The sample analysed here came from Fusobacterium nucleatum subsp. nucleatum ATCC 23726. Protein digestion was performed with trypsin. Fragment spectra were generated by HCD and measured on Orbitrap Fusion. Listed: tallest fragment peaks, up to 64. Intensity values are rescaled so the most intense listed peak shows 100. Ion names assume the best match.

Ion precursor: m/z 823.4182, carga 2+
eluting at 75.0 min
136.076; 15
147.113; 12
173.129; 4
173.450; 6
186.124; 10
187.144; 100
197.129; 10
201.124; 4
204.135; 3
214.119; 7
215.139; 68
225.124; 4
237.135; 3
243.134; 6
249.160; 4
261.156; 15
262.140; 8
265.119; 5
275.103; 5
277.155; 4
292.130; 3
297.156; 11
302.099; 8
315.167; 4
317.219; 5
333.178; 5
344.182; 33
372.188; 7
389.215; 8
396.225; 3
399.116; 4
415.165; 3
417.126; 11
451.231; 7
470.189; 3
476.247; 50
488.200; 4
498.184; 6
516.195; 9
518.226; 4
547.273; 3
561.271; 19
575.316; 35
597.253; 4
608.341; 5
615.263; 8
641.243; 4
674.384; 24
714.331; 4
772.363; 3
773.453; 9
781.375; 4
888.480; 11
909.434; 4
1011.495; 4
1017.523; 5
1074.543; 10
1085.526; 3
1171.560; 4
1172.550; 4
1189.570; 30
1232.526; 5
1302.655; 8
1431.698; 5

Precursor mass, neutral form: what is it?
M = (m/z − 1.00728) × 2 = 1644.822 Da.

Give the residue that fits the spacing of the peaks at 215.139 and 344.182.
The residue matching the gap of 129.043 is glutamate (E), residue mass 129.043.

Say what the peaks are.
y1 +K at 147.113, y2 +G at 204.135, y3 +G at 261.156, y4 +Q at 389.215, y5 +S at 476.247, y6 +V at 575.316, y7 +V at 674.384, y8 +V at 773.453, y9 +D at 888.480, y10 +E at 1017.523, y11 +G at 1074.543, y12 +D at 1189.570, y13 +I at 1302.655, y14 +E at 1431.698, b2 +TI at 215.139, b3 +E at 344.182, y2-H2O at 186.124, y4-NH3 at 372.188, y12-H2O at 1171.560, y12-NH3 at 1172.550, b2-H2O at 197.129, a2 at 187.144, internal IE-H2O at 225.124, internal IE at 243.134, internal VSQ-H2O at 297.156, internal DGE at 302.099, internal VSQ at 315.167, internal DGED at 417.126

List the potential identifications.
TIEIDGEDVVVSQGGK
Confidence: confident, 99%
Likely co-fragmented peptide: EYGVSVHVVDPMADK/2 at m/z 823.40, with y2 at 262.140, y3 at 333.178, y5 at 561.271, b7 at 772.363, y9 at 1011.495, b10 at 1085.526